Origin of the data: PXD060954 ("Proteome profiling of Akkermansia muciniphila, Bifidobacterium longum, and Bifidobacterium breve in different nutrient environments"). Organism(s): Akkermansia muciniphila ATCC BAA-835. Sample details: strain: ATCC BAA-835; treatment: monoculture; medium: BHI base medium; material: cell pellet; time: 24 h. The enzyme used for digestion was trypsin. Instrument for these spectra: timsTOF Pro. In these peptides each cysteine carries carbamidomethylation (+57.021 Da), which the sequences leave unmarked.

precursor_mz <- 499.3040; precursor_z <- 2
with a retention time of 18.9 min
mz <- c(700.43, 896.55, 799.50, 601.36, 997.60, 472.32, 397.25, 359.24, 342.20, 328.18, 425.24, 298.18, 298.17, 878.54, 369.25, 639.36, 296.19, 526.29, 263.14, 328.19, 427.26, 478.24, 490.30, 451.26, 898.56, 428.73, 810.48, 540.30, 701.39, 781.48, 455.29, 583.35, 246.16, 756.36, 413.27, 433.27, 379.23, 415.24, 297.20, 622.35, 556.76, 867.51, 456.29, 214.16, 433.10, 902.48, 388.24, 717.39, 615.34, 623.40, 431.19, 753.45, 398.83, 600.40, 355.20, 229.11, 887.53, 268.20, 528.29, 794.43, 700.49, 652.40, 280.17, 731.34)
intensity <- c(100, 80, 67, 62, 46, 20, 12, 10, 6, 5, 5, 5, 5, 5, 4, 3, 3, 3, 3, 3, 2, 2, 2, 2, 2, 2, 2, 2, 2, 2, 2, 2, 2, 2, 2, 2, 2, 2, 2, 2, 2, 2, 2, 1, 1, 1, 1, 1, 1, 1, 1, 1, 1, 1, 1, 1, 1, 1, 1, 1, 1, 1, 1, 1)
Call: TPVVELLAR
Confidence: 99%
Mods: none
Chemical formula: C45H80N12O13
Precursor mass error: -3.3 ppm
Explained intensity: 86%
Taxon: Akkermansia muciniphila
Neutral mass: 996.593 Da
Order not fixed by the main ion series: A8-R9
Marked peaks:
ion	m/z
y2	246.16
b3-H2O	280.17
b3	298.18
internal VVE	328.18
y6-NH3(2+)	342.20
y3	359.24
a4	369.25
b4-H2O	379.23
b4	397.25
internal PVVE	425.24
internal ELLA	427.26
y4-NH3	455.29
y4	472.32
p-H2O(2+)	490.30
b5	526.29
y5-H2O	583.35
y5	601.36
b6	639.36
y6	700.43
y7-H2O	781.48
y7	799.50
y8-H2O	878.54
y8	896.55
p	997.60